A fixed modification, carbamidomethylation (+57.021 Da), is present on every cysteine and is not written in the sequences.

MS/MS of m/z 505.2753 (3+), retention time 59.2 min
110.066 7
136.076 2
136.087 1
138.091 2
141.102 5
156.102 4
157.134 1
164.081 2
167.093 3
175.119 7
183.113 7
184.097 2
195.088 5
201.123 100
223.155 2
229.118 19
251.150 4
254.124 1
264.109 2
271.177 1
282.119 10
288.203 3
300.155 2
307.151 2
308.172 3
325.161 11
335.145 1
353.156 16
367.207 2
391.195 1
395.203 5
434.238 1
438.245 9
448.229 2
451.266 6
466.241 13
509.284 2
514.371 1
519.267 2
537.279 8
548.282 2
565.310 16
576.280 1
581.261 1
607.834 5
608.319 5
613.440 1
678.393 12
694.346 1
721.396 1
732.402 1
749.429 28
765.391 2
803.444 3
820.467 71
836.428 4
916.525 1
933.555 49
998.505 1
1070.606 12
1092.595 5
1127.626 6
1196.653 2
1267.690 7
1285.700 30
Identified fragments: 175.119 -> y1 +R | 288.203 -> y2 +L | 451.266 -> y3 +Y | 565.310 -> y4 +N | 678.393 -> y5 +L | 749.429 -> y6 +A | 820.467 -> y7 +A | 933.555 -> y8 +L | 1070.606 -> y9 +H | 1127.626 -> y10 +G | 607.834 -> y11^2 +S | 1285.700 -> y12 +A | 229.118 -> b2 +DL | 300.155 -> b3 +A | 581.261 -> b6 +SGH | 694.346 -> b7 +L | 765.391 -> b8 +A | 836.428 -> b9 +A | 271.177 -> y2-NH3 | 434.238 -> y3-NH3 | 548.282 -> y4-NH3 | 732.402 -> y6-NH3 | 803.444 -> y7-NH3 | 916.525 -> y8-NH3 | 1196.653 -> y11-H2O | 1267.690 -> y12-H2O | 201.123 -> a2 | 167.093 -> internal-GH-CO | 195.088 -> internal-GH | 223.155 -> internal-HL-CO | 251.150 -> internal-HL | 264.109 -> internal-SGH-H2O | 282.119 -> internal-SGH | 308.172 -> internal-GHL | 353.156 -> internal-ASGH | 391.195 -> internal-LNY | 395.203 -> internal-SGHL | 136.076 -> imm. Y
Best candidate: DLASGHLAALNYLR (high, 99%)
Monoisotopic mass: 1512.8049 Da
Cleavages seen: 12 of 13
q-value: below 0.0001
From protein: UDP-glucose 4-epimerase (SMACR_01166, A0A8S8ZHJ5)
Protein positions: 256-269
Measured neutral mass: 1512.804 Da

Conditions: Species of origin: Sordaria macrospora. The protease here was trypsin.